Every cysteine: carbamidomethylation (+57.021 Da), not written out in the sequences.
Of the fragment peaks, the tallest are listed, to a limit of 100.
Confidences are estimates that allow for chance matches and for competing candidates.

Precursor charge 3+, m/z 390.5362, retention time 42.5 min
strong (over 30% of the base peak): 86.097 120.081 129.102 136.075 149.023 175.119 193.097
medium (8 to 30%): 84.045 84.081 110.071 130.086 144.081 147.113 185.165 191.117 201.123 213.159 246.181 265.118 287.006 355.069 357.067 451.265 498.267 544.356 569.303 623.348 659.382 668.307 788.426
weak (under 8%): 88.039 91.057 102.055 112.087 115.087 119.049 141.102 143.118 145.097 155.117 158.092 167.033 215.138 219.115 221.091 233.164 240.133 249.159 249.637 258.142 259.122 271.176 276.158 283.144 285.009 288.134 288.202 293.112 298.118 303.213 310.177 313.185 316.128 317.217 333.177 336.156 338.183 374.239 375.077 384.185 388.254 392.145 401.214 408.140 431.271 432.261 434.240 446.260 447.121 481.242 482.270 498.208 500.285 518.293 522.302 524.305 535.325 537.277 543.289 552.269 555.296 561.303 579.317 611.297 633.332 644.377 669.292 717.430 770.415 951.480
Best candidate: AFYEDIQKR (very strong, 99%)
Elemental formula: C53H80N14O16 | Calculated monoisotopic mass: 1168.5877 Da | Share of listed intensity explained: 41% | Backbone bonds with an ion: 7 of 8 | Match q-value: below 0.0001
Matched peaks: 84.045 [E-H2O immonium], 84.081 [K-NH3 immonium], 86.097 [L/I immonium], 88.039 [D immonium], 102.055 [E immonium], 112.087 [R-NH3 immonium], 120.081 [F immonium], 136.075 [Y immonium], 158.092 [y1-NH3], 175.119 [y1], 191.117 [a2], 219.115 [b2], 303.213 [y2], 408.140 [internal YED], 431.271 [y3], 544.356 [y4], 659.382 [y5], 770.415 [y6-H2O], 788.426 [y6], 951.480 [y7]

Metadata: Sample source (organism): Schistosoma mansoni. Sample conditions: material: male head; time: adult, 45 days after mouse infection; sex: male. The proteins had been digested by trypsin.